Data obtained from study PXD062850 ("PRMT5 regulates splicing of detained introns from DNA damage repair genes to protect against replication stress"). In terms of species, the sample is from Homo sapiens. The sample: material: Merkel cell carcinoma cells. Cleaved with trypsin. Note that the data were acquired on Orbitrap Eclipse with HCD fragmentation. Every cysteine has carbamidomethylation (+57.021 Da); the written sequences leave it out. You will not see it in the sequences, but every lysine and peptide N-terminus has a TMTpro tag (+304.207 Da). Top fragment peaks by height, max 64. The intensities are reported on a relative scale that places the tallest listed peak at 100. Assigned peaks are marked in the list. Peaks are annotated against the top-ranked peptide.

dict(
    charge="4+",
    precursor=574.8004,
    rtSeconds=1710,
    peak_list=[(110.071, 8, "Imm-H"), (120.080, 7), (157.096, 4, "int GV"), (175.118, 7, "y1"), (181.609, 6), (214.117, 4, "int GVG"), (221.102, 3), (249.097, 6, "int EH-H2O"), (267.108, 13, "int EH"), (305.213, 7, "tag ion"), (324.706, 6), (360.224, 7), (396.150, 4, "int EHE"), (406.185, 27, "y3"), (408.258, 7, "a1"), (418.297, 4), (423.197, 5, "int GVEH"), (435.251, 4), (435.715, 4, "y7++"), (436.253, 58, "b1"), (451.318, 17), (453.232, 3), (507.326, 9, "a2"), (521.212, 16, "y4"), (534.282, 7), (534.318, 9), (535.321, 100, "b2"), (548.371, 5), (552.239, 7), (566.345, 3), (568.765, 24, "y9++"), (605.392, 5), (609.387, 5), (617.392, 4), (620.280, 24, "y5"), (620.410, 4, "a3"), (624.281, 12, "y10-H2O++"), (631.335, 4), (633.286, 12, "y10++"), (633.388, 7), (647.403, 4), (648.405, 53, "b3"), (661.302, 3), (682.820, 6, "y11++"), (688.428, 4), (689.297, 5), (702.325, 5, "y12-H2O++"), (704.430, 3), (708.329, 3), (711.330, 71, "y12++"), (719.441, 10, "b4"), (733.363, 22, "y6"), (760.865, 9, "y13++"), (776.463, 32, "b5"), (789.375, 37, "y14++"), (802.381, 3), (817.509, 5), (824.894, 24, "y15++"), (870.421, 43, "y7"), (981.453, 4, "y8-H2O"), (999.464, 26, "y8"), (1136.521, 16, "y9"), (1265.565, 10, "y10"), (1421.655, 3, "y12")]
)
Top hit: MVLAGVGVEHEHLVDCAR
Assignment confidence: secure
Also possible: none
Mods: only the fixed ones
Formula: C92[13C]7H163N27[15N]2O29S2
Mass error: -2.8 ppm
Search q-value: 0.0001
Source protein: Mitochondrial-processing peptidase subunit alpha (PMPCA, Q10713)
Protein positions: 251-268